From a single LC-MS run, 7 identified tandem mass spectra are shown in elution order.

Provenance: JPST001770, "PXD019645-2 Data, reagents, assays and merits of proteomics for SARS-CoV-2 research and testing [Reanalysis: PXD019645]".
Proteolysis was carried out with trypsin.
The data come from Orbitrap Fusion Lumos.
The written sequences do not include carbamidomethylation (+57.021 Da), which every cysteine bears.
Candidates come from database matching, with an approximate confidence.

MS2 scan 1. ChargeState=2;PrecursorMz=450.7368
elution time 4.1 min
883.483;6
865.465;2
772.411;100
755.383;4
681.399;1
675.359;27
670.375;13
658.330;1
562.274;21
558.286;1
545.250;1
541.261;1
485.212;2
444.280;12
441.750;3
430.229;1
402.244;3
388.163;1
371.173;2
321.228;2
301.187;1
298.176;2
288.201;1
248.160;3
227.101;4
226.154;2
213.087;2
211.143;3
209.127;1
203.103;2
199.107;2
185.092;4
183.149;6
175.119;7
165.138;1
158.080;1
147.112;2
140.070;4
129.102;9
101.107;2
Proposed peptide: ETPEPVTK, probability 90%
Fragment annotation:
670.375,y6
444.280,y4
129.102,y1-H2O
248.160,y2
147.112,y1
203.103,a2
101.107,immonium K
213.087,b2-H2O
Probably co-isolated: KPLCNLR/2 at m/z 450.76, with y1 175.119, b2 226.154, y2 288.201, y3 402.244, y4 562.274, y5 675.359, y6 772.411

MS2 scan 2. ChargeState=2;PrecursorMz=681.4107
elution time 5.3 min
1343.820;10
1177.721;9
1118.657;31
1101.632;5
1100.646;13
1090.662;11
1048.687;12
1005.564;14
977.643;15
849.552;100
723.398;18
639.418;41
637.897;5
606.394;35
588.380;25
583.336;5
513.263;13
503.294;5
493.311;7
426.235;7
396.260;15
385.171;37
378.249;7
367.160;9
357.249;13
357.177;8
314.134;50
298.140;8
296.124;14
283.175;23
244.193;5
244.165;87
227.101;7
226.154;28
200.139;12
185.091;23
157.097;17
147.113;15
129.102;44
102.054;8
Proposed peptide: SPEAKPLPGKLPK, probability 99%
Fragment annotation:
849.552,y8
244.165,y2
314.134,b3
129.102,y1-H2O
639.418,y6
385.171,b4
606.394,int PLPGKL
1118.657,b11
226.154,y2-H2O
185.091,b2
283.175,int PGK
723.398,b7
157.097,a2
977.643,y9
396.260,int LPGK
147.113,y1
296.124,b3-H2O
1005.564,b10
513.263,b5
357.249,y3
1100.646,b11-H2O
1048.687,y10
200.139,int AK
1090.662,a11
1177.721,y11
367.160,b4-H2O
357.177,a4
102.054,immonium E
298.140,int PEA
493.311,int PLPGK
227.101,int PE
426.235,int PEAK
637.897,y12²⁺
503.294,b10²⁺
1101.632,b11-NH3

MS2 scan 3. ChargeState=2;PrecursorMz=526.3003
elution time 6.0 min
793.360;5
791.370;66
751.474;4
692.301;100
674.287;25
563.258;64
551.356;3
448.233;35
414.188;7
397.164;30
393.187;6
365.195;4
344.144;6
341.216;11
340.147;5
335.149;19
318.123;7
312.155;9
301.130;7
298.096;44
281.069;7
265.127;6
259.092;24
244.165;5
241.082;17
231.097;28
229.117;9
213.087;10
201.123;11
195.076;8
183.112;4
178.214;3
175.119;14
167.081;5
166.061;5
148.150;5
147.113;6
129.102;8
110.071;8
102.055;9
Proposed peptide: YHTVPLPPK, probability 90%
Fragment annotation:
341.216,y3
129.102,y1-H2O
110.071,immonium H
301.130,b2
147.113,y1
244.165,y2
751.474,y7
551.356,y5

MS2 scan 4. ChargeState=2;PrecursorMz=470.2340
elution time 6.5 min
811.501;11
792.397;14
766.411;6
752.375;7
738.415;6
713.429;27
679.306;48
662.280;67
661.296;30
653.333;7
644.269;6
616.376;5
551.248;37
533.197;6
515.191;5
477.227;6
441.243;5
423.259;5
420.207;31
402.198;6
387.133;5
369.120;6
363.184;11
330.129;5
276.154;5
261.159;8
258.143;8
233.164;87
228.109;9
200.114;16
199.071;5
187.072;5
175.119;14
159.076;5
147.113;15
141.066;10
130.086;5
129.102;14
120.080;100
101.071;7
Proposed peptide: FIQMGSEK, probability 99%
Fragment annotation:
120.080,immonium F
233.164,a2
662.280,y6-NH3
679.306,y6
551.248,y5
420.207,y4
661.296,y6-H2O
147.113,y1
792.397,y7
129.102,y1-H2O
363.184,y3
258.143,y2-H2O
261.159,b2
101.071,immonium Q
402.198,y4-H2O
130.086,y1-NH3
276.154,y2

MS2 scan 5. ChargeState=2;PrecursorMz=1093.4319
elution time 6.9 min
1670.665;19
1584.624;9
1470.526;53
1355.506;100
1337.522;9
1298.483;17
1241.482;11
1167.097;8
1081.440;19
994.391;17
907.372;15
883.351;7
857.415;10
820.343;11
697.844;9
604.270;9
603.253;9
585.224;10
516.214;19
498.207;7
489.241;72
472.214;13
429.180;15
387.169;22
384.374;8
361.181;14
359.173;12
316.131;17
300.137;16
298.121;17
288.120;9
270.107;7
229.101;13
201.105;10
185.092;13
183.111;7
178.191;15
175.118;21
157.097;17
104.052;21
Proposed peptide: SPMAESLDGGCSSSSEDQGER, probability 99%
Fragment annotation:
1355.506,y13
489.241,y4
1470.526,y14
387.169,b4
175.118,y1
104.052,immonium M
516.214,b5
1081.440,y10
1670.665,y16
157.097,a2
994.391,y9
316.131,b3
1298.483,y12
298.121,b3-H2O
300.137,int PMA
429.180,int PMAE
907.372,y8
361.181,y3
185.092,b2
472.214,y4-NH3
229.101,int PM
359.173,a4
1241.482,y11
820.343,y7
585.224,b6-H2O
201.105,int PM-CO
288.120,int AES
604.270,y5
1337.522,y13-H2O
603.253,b6
270.107,int AES-H2O
498.207,b5-H2O

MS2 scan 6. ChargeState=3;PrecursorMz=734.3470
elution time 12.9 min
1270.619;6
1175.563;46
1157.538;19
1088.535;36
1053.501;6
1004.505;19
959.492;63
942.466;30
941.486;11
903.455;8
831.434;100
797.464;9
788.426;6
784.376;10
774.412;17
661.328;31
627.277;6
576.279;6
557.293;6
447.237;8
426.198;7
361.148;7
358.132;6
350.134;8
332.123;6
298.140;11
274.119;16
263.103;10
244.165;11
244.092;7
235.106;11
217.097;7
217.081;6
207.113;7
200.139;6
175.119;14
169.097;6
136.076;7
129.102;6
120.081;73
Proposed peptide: GGENIYPAELEDFFHTHPK, probability 90%
Fragment annotation:
120.081,immonium F
1157.538,y9
298.140,int PAE
244.165,y2
784.376,y13²⁺
244.092,b3
136.076,immonium Y
358.132,b4
129.102,y1-H2O
1270.619,y10

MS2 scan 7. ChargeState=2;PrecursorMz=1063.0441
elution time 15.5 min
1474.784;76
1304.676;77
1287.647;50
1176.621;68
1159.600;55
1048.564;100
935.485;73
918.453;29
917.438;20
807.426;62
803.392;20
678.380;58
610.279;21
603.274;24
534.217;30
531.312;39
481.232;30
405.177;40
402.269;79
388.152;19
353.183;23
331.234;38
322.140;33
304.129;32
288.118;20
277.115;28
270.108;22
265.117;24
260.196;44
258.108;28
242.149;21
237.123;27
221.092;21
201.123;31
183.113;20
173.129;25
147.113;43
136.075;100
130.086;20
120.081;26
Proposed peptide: VTYGTEGLQQLQEFEAAIK, probability 99%
Fragment annotation:
136.075,immonium Y
1048.564,y9
402.269,y4
1304.676,y11
1474.784,y13
935.485,y8
1176.621,y10
807.426,y7
678.380,y6
1159.600,y10-NH3
1287.647,y11-NH3
260.196,y2
147.113,y1
405.177,int QEF
531.312,y5
331.234,y3
322.140,int TYG
304.129,int TYG-H2O
201.123,b2
534.217,int QEFE
918.453,y8-NH3
277.115,int EF
258.108,int QE
237.123,int TY-CO
120.081,immonium F
173.129,a2
265.117,int TY
270.108,int GTE-H2O
242.149,int LQ
221.092,int YG
130.086,y1-NH3
803.392,b8-H2O
288.118,int GTE
183.113,b2-H2O